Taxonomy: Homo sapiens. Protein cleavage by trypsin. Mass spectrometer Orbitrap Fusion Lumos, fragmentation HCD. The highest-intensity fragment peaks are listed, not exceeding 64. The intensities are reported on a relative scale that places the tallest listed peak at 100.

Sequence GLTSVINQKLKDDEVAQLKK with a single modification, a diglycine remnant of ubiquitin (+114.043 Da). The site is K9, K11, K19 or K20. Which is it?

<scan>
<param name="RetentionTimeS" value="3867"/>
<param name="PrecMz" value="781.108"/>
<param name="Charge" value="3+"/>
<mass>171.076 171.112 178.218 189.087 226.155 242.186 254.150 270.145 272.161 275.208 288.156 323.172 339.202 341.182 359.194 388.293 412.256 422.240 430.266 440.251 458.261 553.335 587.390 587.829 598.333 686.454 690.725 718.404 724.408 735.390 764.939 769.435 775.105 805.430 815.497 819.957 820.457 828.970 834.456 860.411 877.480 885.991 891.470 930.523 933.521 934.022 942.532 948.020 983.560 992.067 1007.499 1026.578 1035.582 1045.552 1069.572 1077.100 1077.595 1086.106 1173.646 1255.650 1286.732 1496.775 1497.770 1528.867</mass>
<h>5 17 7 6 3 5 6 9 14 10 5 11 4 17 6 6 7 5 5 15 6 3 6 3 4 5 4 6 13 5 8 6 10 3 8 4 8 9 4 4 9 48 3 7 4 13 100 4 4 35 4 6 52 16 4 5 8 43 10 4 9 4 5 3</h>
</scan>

Localization to K9 is in line with y10 at 1173.646 and y11 at 1286.732; localization to K11 is not. ion(s): y2 at 275.208, y9 at 1045.552 and y10 at 1173.646 | fits: K9 | does not fit: K19. When tested against y2 at 275.208, y9 at 1045.552 and y10 at 1173.646, the placement at K9 holds and the placement at K20 does not. Localized to K9: GLTSVINQK(+114.04)LKDDEVAQLKK.

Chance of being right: 99%
Fragment assignments: int TS-H2O = 171.076 | b2 = 171.112 | int TS = 189.087 | int LK = 242.186 | b3-H2O = 254.150 | int TSV-H2O = 270.145 | b3 = 272.161 | y2 = 275.208 | int TSV = 288.156 | b4-H2O = 341.182 | b4 = 359.194 | y3 = 388.293 | int VAQL = 412.256 | a5 = 430.266 | b5-H2O = 440.251 | b5 = 458.261 | b6-H2O = 553.335 | y5 = 587.390 | int INQK(+114.04) = 598.333 | y6 = 686.454 | y17(3+) = 690.725 | y18(3+) = 724.408 | y12(2+) = 764.939 | prec-H2O(3+) = 775.105 | y7 = 815.497 | y13-H2O(2+) = 819.957 | y13-NH3(2+) = 820.457 | y13(2+) = 828.970 | y14-NH3(2+) = 877.480 | y14(2+) = 885.991 | y8 = 930.523 | y15-H2O(2+) = 933.521 | y15-NH3(2+) = 934.022 | y15(2+) = 942.532 | y16-NH3(2+) = 983.560 | y16(2+) = 992.067 | y17-H2O(2+) = 1026.578 | y17(2+) = 1035.582 | y9 = 1045.552 | y18-H2O(2+) = 1077.100 | y18-NH3(2+) = 1077.595 | y18(2+) = 1086.106 | y10 = 1173.646 | y11 = 1286.732 | y12 = 1528.867